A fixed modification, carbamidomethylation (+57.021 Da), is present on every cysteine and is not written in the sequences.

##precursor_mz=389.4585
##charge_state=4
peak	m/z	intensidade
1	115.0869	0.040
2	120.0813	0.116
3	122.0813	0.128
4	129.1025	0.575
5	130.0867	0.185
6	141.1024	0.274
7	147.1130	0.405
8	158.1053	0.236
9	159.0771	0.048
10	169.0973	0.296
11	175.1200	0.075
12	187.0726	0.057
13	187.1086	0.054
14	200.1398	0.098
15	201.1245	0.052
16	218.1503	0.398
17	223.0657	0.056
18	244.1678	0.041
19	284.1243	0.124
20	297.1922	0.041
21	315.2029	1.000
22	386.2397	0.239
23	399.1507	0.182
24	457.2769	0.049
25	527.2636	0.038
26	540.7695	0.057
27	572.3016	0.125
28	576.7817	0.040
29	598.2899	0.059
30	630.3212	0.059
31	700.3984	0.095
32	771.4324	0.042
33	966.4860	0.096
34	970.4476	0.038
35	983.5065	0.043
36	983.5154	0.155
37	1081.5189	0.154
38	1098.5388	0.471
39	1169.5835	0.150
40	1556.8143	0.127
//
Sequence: KKDEAKPADDAAPAK
Certainty: high, 99%
PTMs: none; Calculated mass: 1553.8049 Da; Error: -0.0 ppm; Matched intensity: 86%; Backbone bonds with an ion: 9 of 14; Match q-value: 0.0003; Protein match: Elongation factor 1-gamma 2 (TEF4, P36008); Position in protein: 235-249; Measured neutral mass: 1553.805 Da
Matched peaks: b2^2 129.1025, y1-NH3 130.0867, int(PA-CO) 141.1024, y1 147.1130, y3^2 158.1053, int(AD-CO) 159.0771, int(PA) 169.0973, int(AD) 187.0726, y2-H2O 200.1398, y2-NH3 201.1245, y2 218.1503, int(PAD) 284.1243, y3-H2O 297.1922, y3 315.2029, y4 386.2397, int(PADD) 399.1507, y5 457.2769, b10-H2O^2 540.7695, b5 572.3016, b11-NH3^2 576.7817, b6 700.3984, b9-NH3 966.4860, b9 983.5154, b10-NH3 1081.5189, b10 1098.5388, b11 1169.5835

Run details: Species listed for the study: Chlamydomonas reinhardtii and Saccharomyces cerevisiae. Sample details: material: cell lysate; medium: full medium with 2% glucose; extract: GFP-Trap co-immunoprecipitation, on-bead tryptic digest. Enzymatic digestion was performed using trypsin. The instrument in this experiment was Q Exactive HF. Fragment peaks have been charge-reduced to 1+ wherever their charge could be determined.